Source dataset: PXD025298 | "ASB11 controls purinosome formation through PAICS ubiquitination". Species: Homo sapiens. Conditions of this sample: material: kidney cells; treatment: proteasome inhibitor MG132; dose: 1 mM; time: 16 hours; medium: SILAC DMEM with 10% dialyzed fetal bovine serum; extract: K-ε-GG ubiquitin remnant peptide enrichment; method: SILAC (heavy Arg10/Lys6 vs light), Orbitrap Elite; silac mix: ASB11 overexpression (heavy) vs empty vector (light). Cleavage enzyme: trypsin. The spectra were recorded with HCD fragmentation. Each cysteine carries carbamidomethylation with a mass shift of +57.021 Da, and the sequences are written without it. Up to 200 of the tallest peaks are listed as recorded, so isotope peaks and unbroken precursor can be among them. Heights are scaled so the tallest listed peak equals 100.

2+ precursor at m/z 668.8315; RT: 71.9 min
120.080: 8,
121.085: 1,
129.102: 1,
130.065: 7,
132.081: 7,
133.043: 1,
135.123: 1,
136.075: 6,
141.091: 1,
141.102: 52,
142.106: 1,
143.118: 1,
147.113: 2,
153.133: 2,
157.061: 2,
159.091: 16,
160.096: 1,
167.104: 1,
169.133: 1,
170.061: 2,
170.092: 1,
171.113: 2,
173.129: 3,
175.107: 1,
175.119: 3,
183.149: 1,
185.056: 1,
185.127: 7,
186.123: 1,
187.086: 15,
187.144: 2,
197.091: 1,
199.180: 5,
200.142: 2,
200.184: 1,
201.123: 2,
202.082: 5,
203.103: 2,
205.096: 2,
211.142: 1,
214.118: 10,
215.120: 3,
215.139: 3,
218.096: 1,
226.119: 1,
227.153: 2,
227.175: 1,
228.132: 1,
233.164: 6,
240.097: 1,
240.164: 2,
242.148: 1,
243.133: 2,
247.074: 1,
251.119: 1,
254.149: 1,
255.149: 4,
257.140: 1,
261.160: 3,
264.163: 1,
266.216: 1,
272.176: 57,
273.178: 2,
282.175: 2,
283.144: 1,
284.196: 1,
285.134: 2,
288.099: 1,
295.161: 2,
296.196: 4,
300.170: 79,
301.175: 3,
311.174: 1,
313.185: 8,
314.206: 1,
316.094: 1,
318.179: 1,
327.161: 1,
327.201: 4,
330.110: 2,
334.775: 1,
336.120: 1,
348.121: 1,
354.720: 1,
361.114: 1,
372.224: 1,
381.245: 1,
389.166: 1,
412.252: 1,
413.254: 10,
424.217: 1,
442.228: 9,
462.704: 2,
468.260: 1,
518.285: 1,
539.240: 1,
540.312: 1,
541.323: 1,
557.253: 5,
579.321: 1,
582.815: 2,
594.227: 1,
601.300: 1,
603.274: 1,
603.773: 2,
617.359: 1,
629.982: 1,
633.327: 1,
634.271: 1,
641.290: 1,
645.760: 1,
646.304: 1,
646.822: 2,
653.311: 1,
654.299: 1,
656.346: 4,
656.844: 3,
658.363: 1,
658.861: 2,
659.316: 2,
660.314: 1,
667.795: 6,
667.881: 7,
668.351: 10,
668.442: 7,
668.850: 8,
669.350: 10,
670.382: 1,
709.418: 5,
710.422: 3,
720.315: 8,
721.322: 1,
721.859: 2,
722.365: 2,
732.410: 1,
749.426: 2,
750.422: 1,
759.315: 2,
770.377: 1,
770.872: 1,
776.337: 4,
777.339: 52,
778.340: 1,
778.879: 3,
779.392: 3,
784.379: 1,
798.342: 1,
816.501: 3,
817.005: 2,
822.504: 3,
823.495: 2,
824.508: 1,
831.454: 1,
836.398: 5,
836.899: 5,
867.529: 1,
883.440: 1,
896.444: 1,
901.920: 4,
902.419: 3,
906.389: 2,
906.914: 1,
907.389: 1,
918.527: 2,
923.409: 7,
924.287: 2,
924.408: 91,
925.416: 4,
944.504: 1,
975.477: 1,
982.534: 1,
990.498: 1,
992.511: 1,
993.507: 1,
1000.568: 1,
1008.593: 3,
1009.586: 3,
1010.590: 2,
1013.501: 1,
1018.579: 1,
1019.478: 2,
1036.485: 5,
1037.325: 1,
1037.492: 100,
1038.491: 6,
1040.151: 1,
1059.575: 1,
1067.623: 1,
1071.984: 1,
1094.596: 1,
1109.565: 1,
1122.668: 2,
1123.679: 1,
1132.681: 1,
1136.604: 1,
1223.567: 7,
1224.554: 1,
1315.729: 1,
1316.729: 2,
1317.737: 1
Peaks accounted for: y1 +R(+10.01) at 185.127 | y2 +Q at 313.185 | y3 +E at 442.228 | y4 +D at 557.253 | y5 +Y at 720.315 | y6 +G at 777.339 | y7 +F at 924.408 | y7(2+) at 462.704 | y8 +L at 1037.492 | y9 +W at 1223.567 | b2 +LW at 300.170 | b3 +L at 413.254 | y3-H2O at 424.217 | y4-H2O at 539.240 | y7-H2O at 906.389 | y8-H2O at 1019.478 | y9-NH3(2+) at 603.773 | a2 at 272.176 | int FG at 205.096 | int LF-CO at 233.164 | int LF at 261.160 | int LFG at 318.179 | int GYD at 336.120 | immonium F at 120.080 | immonium Y at 136.075 | immonium W at 159.091 | immonium F iso1 at 121.085 | immonium W iso1 at 160.096 | a2 iso1 at 273.178 | b2 iso1 at 301.175 | y5 iso1 at 721.322 | y6 iso1 at 778.340 | y7-H2O iso1 at 907.389 | y7 iso1 at 925.416 | y8 iso1 at 1038.491 | y9 iso1 at 1224.554
Proposed peptide: LWLFGYDEQR(+10.01)
Posterior probability: 99%
PTMs: a heavy SILAC label on R10 | Molecular formula: C57[13C]6H87N11[15N]4O17 | Monoisotopic mass: 1335.6487 Da | Error: -0.2 ppm | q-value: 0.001 | Protein's organism: Homo sapiens | Precursor neutral mass: 1335.648 Da | Stretches of unproven order: none